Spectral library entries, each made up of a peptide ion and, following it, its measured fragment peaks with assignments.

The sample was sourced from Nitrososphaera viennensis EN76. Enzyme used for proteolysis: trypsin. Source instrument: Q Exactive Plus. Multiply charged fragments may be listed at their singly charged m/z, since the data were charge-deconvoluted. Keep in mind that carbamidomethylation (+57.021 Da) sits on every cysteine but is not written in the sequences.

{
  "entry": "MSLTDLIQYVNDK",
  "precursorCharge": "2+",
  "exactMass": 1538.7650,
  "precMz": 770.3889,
  "mzs": [120.081,123.563,129.102,147.113,170.093,180.300,201.069,218.096,219.080,229.119,292.490,312.154,314.153,330.167,376.183,475.251,487.393,512.274,553.683,638.315,749.346,766.367,852.399,879.454,1107.557,1208.595,1239.179],
  "intensities": [18,15,63,26,46,14,53,25,77,14,15,18,100,19,96,20,17,16,15,90,69,47,26,58,77,75,18],
  "label": ["","","y1-H2O","y1","","","b2-H2O","","b2","internal DL","","internal LTD-H2O","b3-H2O","internal LTD","y3","y4","","","","y5","y6-NH3","y6","","y7","y9","",""]
}
Match probability: 0.99

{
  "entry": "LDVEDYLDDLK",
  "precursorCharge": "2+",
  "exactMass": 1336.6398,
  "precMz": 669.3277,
  "mzs": [97.424,98.407,100.515,114.805,115.087,129.103,147.113,149.045,155.589,157.134,167.055,183.113,187.107,199.972,201.123,214.161,223.052,225.044,229.118,239.095,240.625,260.197,328.184,343.016,344.145,357.068,359.028,361.026,375.225,431.086,490.253,603.328,766.399,844.168,881.425,986.157,1010.456,1109.529,1224.545],
  "intensities": [9,7,6,6,8,16,9,8,6,11,11,13,12,7,62,6,8,9,100,11,7,19,12,13,11,10,73,80,13,14,9,21,14,8,60,8,55,54,43],
  "label": ["","","","","","y1-H2O","y1","","","","","","","","a2","","","","b2","","","y2","b3","","internal DVE","","","","y3","","y4","y5","y6","","y7","","y8","y9","y10"]
}
Match probability: 0.99

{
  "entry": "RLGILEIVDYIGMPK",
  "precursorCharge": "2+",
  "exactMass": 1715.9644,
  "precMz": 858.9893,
  "mzs": [120.081,129.102,131.118,133.043,136.076,147.113,157.134,175.119,183.113,204.080,226.155,232.075,244.166,246.128,246.156,254.150,257.101,274.121,285.155,292.129,334.140,345.159,347.101,356.192,375.206,382.175,405.177,418.137,432.227,444.260,458.236,460.185,505.305,545.320,565.206,587.333,657.364,682.430,708.377,795.508,894.577,901.489,902.492,1003.539,1009.604,1115.589,1116.620,1171.660,1172.661,1173.647,1257.757,1285.751,1305.689,1342.774,1375.728,1445.818,1473.812,1489.768,1603.848,1659.867,1699.943,1716.972,1731.905,1894.976],
  "intensities": [5,8,13,3,13,6,3,2,5,2,9,3,64,4,28,6,8,18,2,2,2,2,15,4,4,2,2,9,10,2,18,4,2,2,1,4,4,3,6,2,3,15,27,15,22,2,3,6,12,23,3,5,14,16,8,17,42,10,1,6,3,100,4,4],
  "label": ["","y1-H2O","","","Imm-Y","y1","","","","","y2-H2O","","y2","","","","","","","","","","","","y3","","","","y4","","","","b9++","","","","","b6","y6","b7","b8","","","","b9","","","","b10","","a11","b11","","b12","","a13","b13","","","","","precursor","",""]
}
Match probability: 0.99